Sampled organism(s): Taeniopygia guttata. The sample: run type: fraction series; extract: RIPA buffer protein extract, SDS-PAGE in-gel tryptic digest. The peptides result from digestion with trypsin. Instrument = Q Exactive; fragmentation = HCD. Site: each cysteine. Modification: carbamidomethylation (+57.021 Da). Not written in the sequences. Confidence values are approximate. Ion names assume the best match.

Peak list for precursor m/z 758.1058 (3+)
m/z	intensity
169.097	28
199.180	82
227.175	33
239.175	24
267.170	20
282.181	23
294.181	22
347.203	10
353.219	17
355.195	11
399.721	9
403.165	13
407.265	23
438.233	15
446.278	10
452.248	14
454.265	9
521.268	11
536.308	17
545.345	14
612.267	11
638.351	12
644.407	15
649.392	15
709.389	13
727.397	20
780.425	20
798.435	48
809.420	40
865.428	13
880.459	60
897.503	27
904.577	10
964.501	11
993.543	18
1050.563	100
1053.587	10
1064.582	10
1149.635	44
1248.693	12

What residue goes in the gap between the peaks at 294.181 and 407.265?
They sit 113.084 apart, and that matches leucine or isoleucine (L/I) (residue mass 113.084).

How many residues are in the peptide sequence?
Residue count: 22.

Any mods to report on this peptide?
No modification to report.

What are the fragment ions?
y2: 294.181
y3: 407.265
y4: 536.308
y5: 649.392
y6: 809.420
y7: 880.459
y8: 993.543
y9: 1050.563
y10: 1149.635
y11: 1248.693
b2: 227.175
a2: 199.180
internal-PA: 169.097
internal-IPA: 282.181
internal-PAIA: 353.219
internal-CLE: 403.165
internal-PAIAT: 454.265

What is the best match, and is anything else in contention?
1. IIPAIATTTAAVVGLACLELFK [99%]

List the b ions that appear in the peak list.
b2.

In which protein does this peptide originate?
E1 ubiquitin-activating enzyme (UBA1, A0A674H8E1), residues 791 to 812.

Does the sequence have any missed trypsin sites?
None.

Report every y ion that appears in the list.
y2, y3, y4, y5, y6, y7, y8, y9, y10 and y11.